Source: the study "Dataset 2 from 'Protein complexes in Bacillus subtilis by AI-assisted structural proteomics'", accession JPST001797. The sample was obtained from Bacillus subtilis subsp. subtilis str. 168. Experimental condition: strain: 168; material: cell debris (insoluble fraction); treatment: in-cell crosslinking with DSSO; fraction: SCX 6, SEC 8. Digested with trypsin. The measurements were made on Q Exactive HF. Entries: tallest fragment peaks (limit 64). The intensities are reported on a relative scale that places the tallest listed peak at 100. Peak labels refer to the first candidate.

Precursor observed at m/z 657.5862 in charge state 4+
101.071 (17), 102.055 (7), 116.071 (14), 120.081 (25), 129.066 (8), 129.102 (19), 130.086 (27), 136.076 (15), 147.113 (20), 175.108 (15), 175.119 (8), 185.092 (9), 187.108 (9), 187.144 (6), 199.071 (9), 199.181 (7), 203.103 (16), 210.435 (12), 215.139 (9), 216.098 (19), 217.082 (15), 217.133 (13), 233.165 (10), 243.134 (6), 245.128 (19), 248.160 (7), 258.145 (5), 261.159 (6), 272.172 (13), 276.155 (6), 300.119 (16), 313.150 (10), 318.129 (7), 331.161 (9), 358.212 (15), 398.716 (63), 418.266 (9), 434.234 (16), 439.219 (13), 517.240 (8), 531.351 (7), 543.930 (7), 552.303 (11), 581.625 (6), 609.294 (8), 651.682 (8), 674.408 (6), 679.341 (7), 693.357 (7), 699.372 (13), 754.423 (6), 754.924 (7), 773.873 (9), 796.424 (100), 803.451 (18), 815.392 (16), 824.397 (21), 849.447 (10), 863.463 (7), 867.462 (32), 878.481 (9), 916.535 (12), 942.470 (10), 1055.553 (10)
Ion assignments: Imm-Q at 101.071 | Imm-E at 102.055 | Imm-F at 120.081 | y(1)-H2O at 129.102 | y(1)-NH3 at 130.086 | Imm-Y at 136.076 | y(1) at 147.113 | a(2) at 175.108 | b(2)-H2O at 185.092 | int(IT-CO) at 187.144 | int(SE-H2O) at 199.071 | b(2) at 203.103 | int(IT) at 215.139 | int(SE) at 217.082 | int(PF-CO) at 217.133 | int(FL-CO) at 233.165 | int(EI) at 243.134 | int(PF) at 245.128 | y(2)-H2O at 258.145 | int(FL) at 261.159 | y(2) at 276.155 | int(TDT-H2O) at 300.119 | b(3)-H2O at 313.150 | int(TDT) at 318.129 | b(3) at 331.161 | int(PFL) at 358.212 | y(6)++ at 398.716 | y(7)++ at 434.234 | y(3) at 439.219 | b(4) at 517.240 | y(4) at 552.303 | b(10)++ at 609.294 | y(5) at 699.372 | b(13)++ at 773.873 | y(6) at 796.424 | b(14)-H2O++ at 815.392 | b(14)++ at 824.397 | y(7)-H2O at 849.447 | y(7) at 867.462
Peptide matches:
1. TTQWSEIKNEITDTLAPFLYEK (confident)
Elemental formula: C120H183N27O39
Mass error: -0.4 ppm
Matched intensity: 74%
Cleavages seen: 13 of 21
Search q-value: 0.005
Protein match: Ribonuclease J1 (rnjA, Q45493)
Observed mass: 2626.316 Da